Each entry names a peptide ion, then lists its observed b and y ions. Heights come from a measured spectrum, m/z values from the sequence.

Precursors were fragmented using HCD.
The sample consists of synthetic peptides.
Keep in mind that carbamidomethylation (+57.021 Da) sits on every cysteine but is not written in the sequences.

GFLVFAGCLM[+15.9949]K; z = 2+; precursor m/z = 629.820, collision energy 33
147.113 ... 20 [y1]
205.097 ... 77 [b2]
294.148 ... 22 [y2]
318.181 ... 100 [b3]
407.232 ... 11 [y3]
417.250 ... 8 [b4]
564.318 ... 1 [b5]
624.284 ... 7 [y5]

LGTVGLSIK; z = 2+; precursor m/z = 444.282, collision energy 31
147.113 ... 50 [y1]
171.113 ... 2 [b2]
260.197 ... 2 [y2]
272.160 ... 7 [b3]
347.229 ... 55 [y3]
359.229 ... 7 [y7++]
387.740 ... 14 [y8++]
428.250 ... 46 [b5]
460.313 ... 16 [y4]
541.334 ... 10 [b6]
628.366 ... 11 [b7]
741.451 ... 3 [b8]
774.472 ... 100 [y8]

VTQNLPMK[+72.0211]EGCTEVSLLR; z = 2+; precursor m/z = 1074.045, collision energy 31
175.119 ... 24 [y1]
201.123 ... 15 [b2]
288.203 ... 17 [y2]
329.182 ... 13 [b3]
401.287 ... 12 [y3]
443.225 ... 84 [b4]
488.319 ... 41 [y4]
517.769 ... 1 [y9++]
556.309 ... 100 [b5]
587.388 ... 15 [y5]
653.362 ... 5 [b6]
665.810 ... 1 [b11++]
716.430 ... 9 [y6]
747.868 ... 1 [y12++]
780.855 ... 1 [b13++]
784.402 ... 6 [b7]
796.395 ... 1 [y13++]
817.478 ... 10 [y7]
830.389 ... 1 [b14++]
852.937 ... 1 [y14++]
984.518 ... 7 [b8]
1024.511 ... 1 [y17++]
1034.530 ... 13 [y9]
1113.561 ... 5 [b9]
1170.582 ... 1 [b10]
1363.689 ... 1 [y11]
1494.729 ... 1 [y12]
1818.909 ... 1 [y15]

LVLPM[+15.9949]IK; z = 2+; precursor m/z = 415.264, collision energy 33
147.113 ... 8 [y1]
213.160 ... 50 [b2]
252.646 ... 4 [y4++]
260.197 ... 13 [y2]
309.188 ... 1 [y5++]
407.232 ... 17 [y3]
504.285 ... 100 [y4]
617.369 ... 45 [y5]
716.438 ... 9 [y6]

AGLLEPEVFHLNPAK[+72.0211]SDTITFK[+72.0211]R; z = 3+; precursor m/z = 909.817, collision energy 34
129.066 ... 5 [b2]
175.119 ... 100 [y1]
242.150 ... 48 [b3]
375.235 ... 11 [y2]
484.277 ... 10 [b5]
620.333 ... 8 [y9++]
623.351 ... 9 [y4]
837.483 ... 12 [y6]
952.510 ... 15 [y7]
960.005 ... 9 [y15++]
1039.542 ... 27 [y8]
1122.587 ... 99 [y18++]
1239.658 ... 15 [y9]
1407.748 ... 40 [y11]
1634.875 ... 15 [y13]

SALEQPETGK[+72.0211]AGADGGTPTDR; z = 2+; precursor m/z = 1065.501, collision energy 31
159.076 ... 21 [b2]
175.119 ... 16 [y1]
272.160 ... 39 [b3]
290.146 ... 4 [y2]
391.194 ... 3 [y3]
401.203 ... 49 [b4]
488.246 ... 51 [y4]
529.262 ... 27 [b5]
589.294 ... 6 [y5]
609.291 ... 2 [y12++]
626.314 ... 2 [b6]
646.315 ... 5 [y6]
688.326 ... 2 [y14++]
703.337 ... 22 [y7]
714.336 ... 1 [b14++]
755.357 ... 5 [b7]
801.374 ... 74 [y16++]
818.364 ... 14 [y8]
856.405 ... 22 [b8]
865.403 ... 5 [y17++]
889.401 ... 10 [y9]
913.426 ... 2 [b9]
946.422 ... 44 [y10]
978.445 ... 3 [b20++]
1017.460 ... 41 [y11]
1113.542 ... 8 [b10]
1184.579 ... 4 [b11]
1217.576 ... 6 [y12]
1241.601 ... 1 [b12]
1274.597 ... 29 [y13]
1375.645 ... 15 [y14]
1504.687 ... 3 [y15]
1541.708 ... 1 [b16]
1601.740 ... 100 [y16]
1642.755 ... 3 [b17]
1729.799 ... 5 [y17]
1858.841 ... 1 [y18]

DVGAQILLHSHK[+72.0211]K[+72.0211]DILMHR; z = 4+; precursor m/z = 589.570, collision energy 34
156.593 ... 4 [y2++]
175.119 ... 57 [y1]
215.103 ... 49 [b2]
272.124 ... 20 [b3]
312.178 ... 15 [y2]
443.218 ... 32 [y3]
515.937 ... 4 [y11+++]
556.302 ... 33 [y4]
592.826 ... 7 [y8++]
629.021 ... 6 [y14+++]
661.356 ... 11 [y9++]
669.386 ... 31 [y5]
671.707 ... 6 [y15+++]
695.386 ... 6 [y16+++]
704.872 ... 45 [y10++]
714.393 ... 30 [y17+++]
773.401 ... 76 [y11++]
784.413 ... 37 [y6]
829.943 ... 52 [y12++]
886.485 ... 100 [y13++]
943.027 ... 53 [y14++]
984.530 ... 39 [y7]
1007.057 ... 8 [y15++]
1022.548 ... 11 [b17++]
1184.646 ... 24 [y8]
1321.704 ... 16 [y9]
1408.737 ... 20 [y10]

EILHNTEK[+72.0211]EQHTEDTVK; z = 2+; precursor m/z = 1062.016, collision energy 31
147.113 ... 3 [y1]
243.134 ... 18 [b2]
246.181 ... 12 [y2]
347.229 ... 43 [y3]
356.218 ... 2 [b3]
462.256 ... 27 [y4]
493.277 ... 41 [b4]
591.298 ... 14 [y5]
607.320 ... 32 [b5]
692.346 ... 25 [y6]
708.367 ... 12 [b6]
716.347 ... 2 [b11++]
766.871 ... 3 [b12++]
815.881 ... 11 [y13++]
829.405 ... 13 [y7]
831.392 ... 12 [b13++]
884.411 ... 100 [y14++]
888.905 ... 20 [b14++]
939.429 ... 37 [b15++]
940.953 ... 31 [y15++]
957.464 ... 29 [y8]
988.963 ... 16 [b16++]
997.495 ... 12 [y16++]
1037.526 ... 5 [b8]
1086.506 ... 9 [y9]
1166.569 ... 7 [b9]
1286.622 ... 28 [y10]
1294.627 ... 6 [b10]
1415.665 ... 28 [y11]
1431.686 ... 14 [b11]
1516.713 ... 17 [y12]
1532.734 ... 4 [b12]
1630.755 ... 32 [y13]
1661.777 ... 3 [b13]
1767.814 ... 1 [y14]
1776.803 ... 12 [b14]

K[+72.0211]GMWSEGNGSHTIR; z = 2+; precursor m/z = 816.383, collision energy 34
175.119 ... 100 [y1]
258.145 ... 44 [b2]
288.203 ... 62 [y2]
389.185 ... 68 [b3]
389.251 ... 8 [y3]
526.310 ... 6 [y4]
575.265 ... 3 [b4]
670.363 ... 11 [y6]
687.815 ... 4 [y12++]
784.406 ... 7 [y7]
791.339 ... 4 [b6]
841.427 ... 29 [y8]
970.470 ... 24 [y9]
1057.502 ... 69 [y10]
1243.581 ... 36 [y11]
1374.622 ... 4 [y12]
1431.643 ... 11 [y13]

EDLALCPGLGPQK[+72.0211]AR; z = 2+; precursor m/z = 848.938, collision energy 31
175.119 ... 17 [y1]
245.077 ... 13 [b2]
246.156 ... 6 [y2]
358.161 ... 25 [b3]
421.248 ... 2 [y7++]
429.198 ... 29 [b4]
446.272 ... 1 [y3]
449.759 ... 1 [y8++]
498.285 ... 12 [y9++]
542.282 ... 10 [b5]
574.331 ... 1 [y4]
671.383 ... 10 [y5]
726.903 ... 1 [y13++]
728.405 ... 22 [y6]
761.882 ... 1 [b14++]
799.365 ... 1 [b7]
841.489 ... 3 [y7]
898.510 ... 8 [y8]
995.563 ... 100 [y9]
1026.492 ... 1 [b10]

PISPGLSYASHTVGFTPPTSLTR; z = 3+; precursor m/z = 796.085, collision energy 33
175.119 ... 33 [y1]
211.144 ... 66 [b2]
298.176 ... 71 [b3]
337.695 ... 6 [y6++]
386.222 ... 33 [y7++]
389.251 ... 10 [y3]
606.306 ... 11 [b12++]
674.383 ... 27 [y6]
707.378 ... 9 [y13++]
771.436 ... 100 [y7]
872.484 ... 38 [y8]
911.460 ... 14 [y17++]
968.002 ... 8 [y18++]
996.513 ... 10 [y19++]
1019.552 ... 22 [y9]
1045.039 ... 55 [y20++]
1076.573 ... 79 [y10]
1088.555 ... 58 [y21++]
1175.642 ... 47 [y11]
1276.690 ... 42 [y12]
1413.749 ... 22 [y13]
1500.781 ... 21 [y14]

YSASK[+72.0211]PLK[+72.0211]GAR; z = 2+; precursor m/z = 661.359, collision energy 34
175.119 ... 10 [y1]
246.156 ... 1 [y2]
251.103 ... 5 [b2]
303.178 ... 7 [y3]
322.140 ... 2 [b3]
357.219 ... 5 [y6++]
409.172 ... 2 [b4]
457.277 ... 4 [y7++]
500.793 ... 1 [y8++]
503.294 ... 5 [y4]
609.288 ... 1 [b5]
616.378 ... 3 [y5]
706.341 ... 2 [b6]
713.430 ... 100 [y6]
913.547 ... 12 [y7]
1000.579 ... 24 [y8]
1019.541 ... 1 [b8]
1071.616 ... 15 [y9]
1076.562 ... 5 [b9]
1147.599 ... 1 [b10]
1158.648 ... 8 [y10]